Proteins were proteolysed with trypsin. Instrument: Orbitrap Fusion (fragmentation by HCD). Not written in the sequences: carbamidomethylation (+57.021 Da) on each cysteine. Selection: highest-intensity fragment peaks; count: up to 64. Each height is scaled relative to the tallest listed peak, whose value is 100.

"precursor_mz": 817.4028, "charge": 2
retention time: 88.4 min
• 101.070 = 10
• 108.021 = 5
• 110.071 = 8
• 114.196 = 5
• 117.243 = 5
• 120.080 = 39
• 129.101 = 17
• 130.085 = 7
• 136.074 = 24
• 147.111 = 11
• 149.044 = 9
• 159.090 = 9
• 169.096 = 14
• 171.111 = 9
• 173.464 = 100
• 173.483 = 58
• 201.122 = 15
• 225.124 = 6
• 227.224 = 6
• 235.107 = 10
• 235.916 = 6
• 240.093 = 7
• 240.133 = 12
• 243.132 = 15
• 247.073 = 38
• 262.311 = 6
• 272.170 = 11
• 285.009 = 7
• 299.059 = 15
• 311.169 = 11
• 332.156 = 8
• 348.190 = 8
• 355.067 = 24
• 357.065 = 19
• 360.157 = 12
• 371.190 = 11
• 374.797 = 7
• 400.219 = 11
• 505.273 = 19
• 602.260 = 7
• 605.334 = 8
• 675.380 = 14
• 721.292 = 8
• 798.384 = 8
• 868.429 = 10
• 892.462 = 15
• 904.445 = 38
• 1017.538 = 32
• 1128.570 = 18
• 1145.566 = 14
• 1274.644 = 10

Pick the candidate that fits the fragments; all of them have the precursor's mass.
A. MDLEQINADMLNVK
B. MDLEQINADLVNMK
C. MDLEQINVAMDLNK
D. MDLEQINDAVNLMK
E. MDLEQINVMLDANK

Pick D, MDLEQINDAVNLMK.

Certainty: 0.99
Peak annotations: 904.45 is y8, 247.07 is b2, 1017.54 is y9, 505.27 is y4, 1128.57 is y10-NH3, 129.10 is y1-H2O, 675.38 is y6, 360.16 is b3, 147.11 is y1, 371.19 is internal LEQ, 1274.64 is y11, 101.07 is imm. Q, 332.16 is a3, 130.09 is y1-NH3